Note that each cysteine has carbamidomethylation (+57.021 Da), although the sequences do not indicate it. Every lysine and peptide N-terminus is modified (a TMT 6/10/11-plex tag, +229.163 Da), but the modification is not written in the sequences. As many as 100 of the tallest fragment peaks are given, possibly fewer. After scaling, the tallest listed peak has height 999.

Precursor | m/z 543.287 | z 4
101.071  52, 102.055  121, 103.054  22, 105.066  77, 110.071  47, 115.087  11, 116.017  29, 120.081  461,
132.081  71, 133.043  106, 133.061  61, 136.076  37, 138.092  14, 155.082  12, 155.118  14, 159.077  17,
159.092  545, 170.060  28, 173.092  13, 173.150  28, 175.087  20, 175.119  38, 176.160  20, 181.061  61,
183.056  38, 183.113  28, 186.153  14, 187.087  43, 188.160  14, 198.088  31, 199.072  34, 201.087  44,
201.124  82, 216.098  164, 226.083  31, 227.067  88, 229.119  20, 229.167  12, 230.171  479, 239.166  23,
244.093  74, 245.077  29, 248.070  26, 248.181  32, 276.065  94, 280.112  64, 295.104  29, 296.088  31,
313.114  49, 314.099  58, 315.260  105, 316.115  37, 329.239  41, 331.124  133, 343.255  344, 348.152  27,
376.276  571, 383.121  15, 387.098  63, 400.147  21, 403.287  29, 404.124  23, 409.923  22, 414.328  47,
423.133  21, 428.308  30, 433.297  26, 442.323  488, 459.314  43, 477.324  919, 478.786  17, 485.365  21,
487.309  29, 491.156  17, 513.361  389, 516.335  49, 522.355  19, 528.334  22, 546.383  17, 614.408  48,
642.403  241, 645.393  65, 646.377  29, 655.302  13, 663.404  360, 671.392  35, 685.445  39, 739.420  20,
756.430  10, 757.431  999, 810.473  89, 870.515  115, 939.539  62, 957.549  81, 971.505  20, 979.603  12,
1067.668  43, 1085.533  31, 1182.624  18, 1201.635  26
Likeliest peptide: LVAEDLSQDCFWTK (confidence 99%)
Modified residues: only the fixed ones; Backbone bonds with an ion: 12 of 13; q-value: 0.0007; Protein: Protein diaphanous homolog 1 (DIAPH1, O60610); Location: 787-800; Organism: Homo sapiens; Neutral mass: 2169.119 Da; Order not shown by the fragments: D9-C10
Matched peaks: 376.28 y1, 477.32 y2, 239.17 y2++, 663.40 y3, 810.47 y4, 1085.53 y6, 343.26 b1, 442.32 b2, 513.36 b3, 642.40 b4, 757.43 b5, 870.52 b6, 957.55 b7, 459.31 y2-H2O, 645.39 y3-H2O, 646.38 y3-NH3, 739.42 b5-H2O, 939.54 b7-H2O, 1182.62 b9-H2O, 315.26 a1, 414.33 a2, 485.37 a3, 614.41 a4, 173.09 AE-CO internal, 183.11 LS-H2O internal, 198.09 SQ-H2O internal, 201.09 AE internal, 201.12 LS internal, 216.10 SQ internal, 227.07 ED-H2O internal, 229.12 DL internal, 244.09 QD internal, 245.08 ED internal, 248.07 DC-CO internal, 276.07 DC internal, 313.11 SQD-H2O internal, 316.12 AED internal, 331.12 SQD internal, 404.12 QDC internal, 423.13 DCF internal, 491.16 SQDC internal, 101.07 Q immonium, 102.06 E immonium, 120.08 F immonium, 133.04 C(cam) immonium, 159.09 W immonium, 230.17 tag ion

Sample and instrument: The material is from Homo sapiens. The sample: strain: iPSC line with NKX2-1 GFP and SFTPC tdTomato reporters; material: iPSC-derived alveolar epithelial type 2 cells; genotype: doxycycline-inducible KRAS G12D in AAVS1; extract: whole proteome; tmt mix: doxycycline vs vehicle. enzyme=trypsin. Data were collected on Q Exactive HF-X. Fragments with a clear isotope pattern were recalculated as singly charged ions.